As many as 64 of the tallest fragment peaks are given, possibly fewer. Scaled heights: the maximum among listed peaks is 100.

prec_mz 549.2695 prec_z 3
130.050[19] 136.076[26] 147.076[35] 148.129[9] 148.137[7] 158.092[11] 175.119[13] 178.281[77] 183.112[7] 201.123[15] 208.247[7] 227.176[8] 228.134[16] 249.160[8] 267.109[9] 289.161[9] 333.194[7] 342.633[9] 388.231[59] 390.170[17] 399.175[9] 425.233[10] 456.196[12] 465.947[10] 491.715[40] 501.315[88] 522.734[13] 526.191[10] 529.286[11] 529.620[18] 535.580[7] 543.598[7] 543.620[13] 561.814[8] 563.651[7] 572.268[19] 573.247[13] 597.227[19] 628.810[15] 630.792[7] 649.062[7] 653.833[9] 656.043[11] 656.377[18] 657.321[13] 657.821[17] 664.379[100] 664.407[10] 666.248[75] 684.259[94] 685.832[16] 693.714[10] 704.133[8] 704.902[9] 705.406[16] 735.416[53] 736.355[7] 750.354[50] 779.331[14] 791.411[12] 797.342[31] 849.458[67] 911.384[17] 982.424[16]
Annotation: y1 +R = 175.119, y2 +N = 289.161, y3 +V = 388.231, y4 +L = 501.315, y5 +Y = 664.379, y6 +A = 735.416, y7 +N = 849.458, y7^2 = 425.233, b2 +HE = 267.109, b5 +SGD = 526.191, b6 +A = 597.227, b7 +S = 684.259, b7^2 = 342.633, b8 +I = 797.342, b8^2 = 399.175, b9 +N = 911.384, b9^2 = 456.196, b10 +A = 982.424, b10^2 = 491.715, b11^2 +Y = 573.247, y1-NH3 = 158.092, b7-H2O = 666.248, b8-H2O = 779.331, b8-H2O^2 = 390.170, prec-NH3^3 = 543.598, int SI-H2O = 183.112, int SI = 201.123, int IN = 228.134, Y immonium = 136.076
Proposed peptide: HESGDASINAYLVNR (confidence 0.99)
Modified residues: none
Calculated monoisotopic mass: 1644.7856 Da
Precursor mass error: +0.7 ppm
Intensity explained: 63%
Cleavages seen: 11 of 14
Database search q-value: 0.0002
Organism: Bacillus subtilis
Residues whose order the peaks leave open: H1-E2, S3-D5

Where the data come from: Biological source: Bacillus subtilis subsp. subtilis str. 168. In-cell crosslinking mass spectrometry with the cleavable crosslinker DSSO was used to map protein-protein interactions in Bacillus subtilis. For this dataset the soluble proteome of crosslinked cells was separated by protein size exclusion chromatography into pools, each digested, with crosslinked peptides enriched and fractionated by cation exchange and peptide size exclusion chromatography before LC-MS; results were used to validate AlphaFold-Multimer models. Sample details: strain: 168; material: cells, soluble proteome; treatment: in-cell crosslinking with DSSO; extract: crosslinked peptides enriched by cation exchange and size exclusion chromatography. The peptides come from proteins digested with trypsin. Data acquired on Orbitrap Fusion Lumos.